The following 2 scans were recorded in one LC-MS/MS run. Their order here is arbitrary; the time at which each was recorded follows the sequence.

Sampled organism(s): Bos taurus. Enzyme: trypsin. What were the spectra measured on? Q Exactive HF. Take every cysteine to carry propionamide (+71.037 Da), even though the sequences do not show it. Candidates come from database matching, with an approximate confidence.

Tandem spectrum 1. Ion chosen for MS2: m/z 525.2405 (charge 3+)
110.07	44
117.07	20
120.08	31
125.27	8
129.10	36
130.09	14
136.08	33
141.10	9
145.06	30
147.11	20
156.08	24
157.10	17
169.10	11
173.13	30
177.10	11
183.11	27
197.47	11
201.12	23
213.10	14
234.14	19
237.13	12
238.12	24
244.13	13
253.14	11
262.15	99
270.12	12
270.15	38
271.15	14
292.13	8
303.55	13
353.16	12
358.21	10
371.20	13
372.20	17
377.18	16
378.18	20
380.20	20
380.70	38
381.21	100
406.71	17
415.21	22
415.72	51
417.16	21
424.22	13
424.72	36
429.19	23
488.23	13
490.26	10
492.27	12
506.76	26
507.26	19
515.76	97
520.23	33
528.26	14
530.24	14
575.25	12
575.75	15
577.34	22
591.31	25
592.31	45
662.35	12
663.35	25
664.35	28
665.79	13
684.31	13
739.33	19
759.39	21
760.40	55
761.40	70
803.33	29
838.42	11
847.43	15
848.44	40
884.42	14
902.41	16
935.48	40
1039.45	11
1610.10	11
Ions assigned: y1 156.08, y2 213.10, y3 270.12, y4 417.16, y5 530.24, y8 803.33, y9 902.41, y10 1039.45, y10^2+ 520.23, y12^2+ 665.79, b2 145.06, b3 244.13, y4-CH4SO 353.16, y10-CH4SO^2+ 488.23, y11-H2O^2+ 575.25, y11-NH3^2+ 575.75, a2 117.07, H immonium 110.07, Y immonium 136.08
Suggested sequence: SGVYQHVSGEIM(ox)GGH
Reliability: 99%
Recorded at 29.7 min

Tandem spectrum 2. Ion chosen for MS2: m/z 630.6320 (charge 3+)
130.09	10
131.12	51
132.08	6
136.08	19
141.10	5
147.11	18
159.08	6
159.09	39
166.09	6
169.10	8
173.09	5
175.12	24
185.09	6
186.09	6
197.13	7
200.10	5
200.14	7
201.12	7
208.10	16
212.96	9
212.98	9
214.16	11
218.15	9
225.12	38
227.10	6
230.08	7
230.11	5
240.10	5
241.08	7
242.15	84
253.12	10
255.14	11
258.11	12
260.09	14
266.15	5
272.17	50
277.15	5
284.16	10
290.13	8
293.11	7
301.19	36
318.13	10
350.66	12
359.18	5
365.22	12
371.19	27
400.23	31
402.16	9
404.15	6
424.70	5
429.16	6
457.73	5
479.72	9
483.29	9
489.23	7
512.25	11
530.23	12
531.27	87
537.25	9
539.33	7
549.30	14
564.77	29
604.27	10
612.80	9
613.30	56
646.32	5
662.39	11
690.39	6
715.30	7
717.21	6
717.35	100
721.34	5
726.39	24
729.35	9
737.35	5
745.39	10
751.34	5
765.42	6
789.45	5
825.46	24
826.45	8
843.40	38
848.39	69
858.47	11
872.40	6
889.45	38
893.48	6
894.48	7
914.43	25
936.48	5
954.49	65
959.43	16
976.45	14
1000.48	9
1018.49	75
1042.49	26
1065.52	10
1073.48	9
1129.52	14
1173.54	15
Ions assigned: y1 175.12, y2 272.17, y3 400.23, y4 531.27, y5 717.35, y5^2+ 359.18, y6 848.39, y6^2+ 424.70, y7 976.45, b2 200.14, b5 483.29, b5^2+ 242.15, b7 729.35, b9 843.40, b10 914.43, b10^2+ 457.73, b11 1042.49, b12 1173.54, y2-NH3 255.14, y5-NH3^2+ 350.66, y7-NH3 959.43, y16-H2O^2+ 872.40, int. AP-CO 141.10, int. AP 169.10, int. PS 185.09, int. GGA 186.09, int. AQ 200.10, int. N(deam)GG 230.08, int. PSV-H2O 266.15, int. PSV 284.16, int. MW-CO 290.13, int. MW 318.13, int. PSVMN(deam) 530.23, W immonium 159.09
Suggested sequence: KAPSVMN(deam)GGAQMWMQPR
Reliability: 95%
Recorded at 52.3 min